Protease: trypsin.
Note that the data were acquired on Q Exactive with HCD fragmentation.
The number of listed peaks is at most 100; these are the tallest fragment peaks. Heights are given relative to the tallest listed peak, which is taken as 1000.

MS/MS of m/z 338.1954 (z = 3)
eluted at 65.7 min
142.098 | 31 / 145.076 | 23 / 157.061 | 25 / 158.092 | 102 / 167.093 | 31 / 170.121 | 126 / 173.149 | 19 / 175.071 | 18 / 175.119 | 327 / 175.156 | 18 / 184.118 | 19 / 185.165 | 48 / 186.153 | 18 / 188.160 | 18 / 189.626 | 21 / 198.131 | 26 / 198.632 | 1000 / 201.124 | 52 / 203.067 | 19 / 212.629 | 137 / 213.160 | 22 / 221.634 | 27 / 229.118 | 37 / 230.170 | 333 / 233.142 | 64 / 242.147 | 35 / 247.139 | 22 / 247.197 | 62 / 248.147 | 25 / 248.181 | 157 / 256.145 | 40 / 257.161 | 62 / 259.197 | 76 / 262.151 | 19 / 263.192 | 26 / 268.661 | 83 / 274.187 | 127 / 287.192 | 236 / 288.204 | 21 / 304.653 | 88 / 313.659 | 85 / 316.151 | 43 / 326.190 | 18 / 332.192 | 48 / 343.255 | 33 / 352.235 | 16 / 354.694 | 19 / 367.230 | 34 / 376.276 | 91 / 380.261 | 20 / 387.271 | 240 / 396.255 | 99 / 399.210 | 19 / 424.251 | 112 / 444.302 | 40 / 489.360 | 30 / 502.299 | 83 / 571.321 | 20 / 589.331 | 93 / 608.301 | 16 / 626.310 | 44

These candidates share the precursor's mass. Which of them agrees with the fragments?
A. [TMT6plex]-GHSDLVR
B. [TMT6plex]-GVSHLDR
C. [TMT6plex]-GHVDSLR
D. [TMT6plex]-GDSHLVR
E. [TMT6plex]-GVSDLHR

A, namely [TMT6plex]-GHSDLVR. b and y ions matched in the spectrum: 11 for A, 2 for B, 6 for C, 6 for D and 2 for E.

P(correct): 99%
Explained peaks: {"y_1-NH3": 158.092, "int SD-CO": 175.071, "y_1": 175.119, "int LV-CO": 185.165, "int DL-CO": 201.124, "int SD": 203.067, "b_2^2+": 212.629, "int LV": 213.160, "int DL": 229.118, "intact tag": 230.170, "b_3-H2O^2+": 247.139, "b_3^2+": 256.145, "y_2-NH3": 257.161, "a_1": 259.197, "y_2": 274.187, "b_1": 287.192, "b_4-H2O^2+": 304.653, "b_4^2+": 313.659, "int SDL": 316.151, "precursor-H2O^3+": 332.192, "y_6-H2O^2+": 354.694, "y_3": 387.271, "a_2": 396.255, "b_2": 424.251, "y_4": 502.299, "y_5-H2O": 571.321, "y_5": 589.331, "b_4-H2O": 608.301, "b_4": 626.310}